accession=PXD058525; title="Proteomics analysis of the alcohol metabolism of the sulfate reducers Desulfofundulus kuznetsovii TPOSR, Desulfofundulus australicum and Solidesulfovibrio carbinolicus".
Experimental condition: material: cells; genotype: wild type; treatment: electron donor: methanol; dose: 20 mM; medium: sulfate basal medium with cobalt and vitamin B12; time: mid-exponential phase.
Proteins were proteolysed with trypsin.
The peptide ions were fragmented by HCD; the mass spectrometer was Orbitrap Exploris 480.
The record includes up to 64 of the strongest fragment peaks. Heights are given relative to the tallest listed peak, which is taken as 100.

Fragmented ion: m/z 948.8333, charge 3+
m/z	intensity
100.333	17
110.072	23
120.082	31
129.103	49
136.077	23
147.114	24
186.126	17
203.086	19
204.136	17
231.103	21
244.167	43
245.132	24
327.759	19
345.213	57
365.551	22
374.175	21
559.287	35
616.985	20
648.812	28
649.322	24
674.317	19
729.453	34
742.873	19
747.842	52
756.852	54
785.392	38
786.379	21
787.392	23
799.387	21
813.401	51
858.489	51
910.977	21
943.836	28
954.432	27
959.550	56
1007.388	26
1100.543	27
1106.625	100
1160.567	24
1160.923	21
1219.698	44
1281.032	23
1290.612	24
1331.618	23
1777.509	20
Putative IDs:
  PFEGKPEPGDLESELLFTETALVTPK [high]
Calculated monoisotopic mass: 2843.4481 Da
Precursor mass error: +10.5 ppm
Measured neutral mass: 2843.478 Da
Order not fixed by the main ion series: P1-F2, G4-K5, P6-E7, P8-E12, S13-E14, T20-V23
What each peak is:
imm. F 120.082
y1-H2O 129.103
y1 147.114
internal GK 186.126
y2 244.167
b2 245.132
y3 345.213
b3 374.175
b5 559.287
b12++ 648.812
y7 729.453
b14-H2O++ 747.842
b14++ 756.852
b7 785.392
b15++ 813.401
y8 858.489
y9 959.550
b20-NH3++ 1100.543
y10 1106.625
y11 1219.698